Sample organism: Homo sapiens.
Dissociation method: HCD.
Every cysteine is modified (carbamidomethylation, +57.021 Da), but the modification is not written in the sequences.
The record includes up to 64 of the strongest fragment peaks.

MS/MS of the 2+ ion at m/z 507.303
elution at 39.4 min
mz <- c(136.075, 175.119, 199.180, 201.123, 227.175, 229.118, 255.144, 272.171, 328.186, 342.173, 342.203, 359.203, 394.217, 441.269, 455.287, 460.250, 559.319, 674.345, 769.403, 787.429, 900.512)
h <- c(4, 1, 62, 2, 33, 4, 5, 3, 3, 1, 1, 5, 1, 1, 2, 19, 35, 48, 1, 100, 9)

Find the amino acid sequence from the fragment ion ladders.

The precursor's neutral mass is 1012.591 Da, given m/z 507.303 and charge 2+.

Take water plus a proton (19.018) as the start and read the y series from the C-terminus:
y1 175.119: +156.101 = R
y2 272.171: +97.052 = P
y3 359.203: +87.032 = S
y4 460.250: +101.047 = T
y5 559.319: +99.069 = V
y6 674.345: +115.026 = D
y7 787.429: +113.084 = L/I
y8 900.512: +113.083 = L/I
Gap between the last y ion and the whole peptide (MH+): 113.09 = L/I

b ions, from the N-terminus, starting at a proton (1.007):
b2 227.175: +226.168 = possibly L/I + L/I
b4 455.287: +228.112 = perhaps D + L/I, or E + V, or M + P (order unknown)

Record: peptide IIIDVTSPR, matched; mass 1012.592 Da, calculated. These steps cannot tell L from I.

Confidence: 0.99
Fragment assignments: 175.119 [y1+], 272.171 [y2+], 359.203 [y3+], 460.250 [y4+], 559.319 [y5+], 674.345 [y6+], 787.429 [y7+], 394.217 [y7++], 900.512 [y8+], 227.175 [b2+], 455.287 [b4+], 255.144 [y2-NH3+], 342.173 [y3-NH3+], 199.180 [a2+], 201.123 [internal-VT], 229.118 [internal-ID], 328.186 [internal-IDV], 342.203 [internal-IID], 441.269 [internal-IIDV]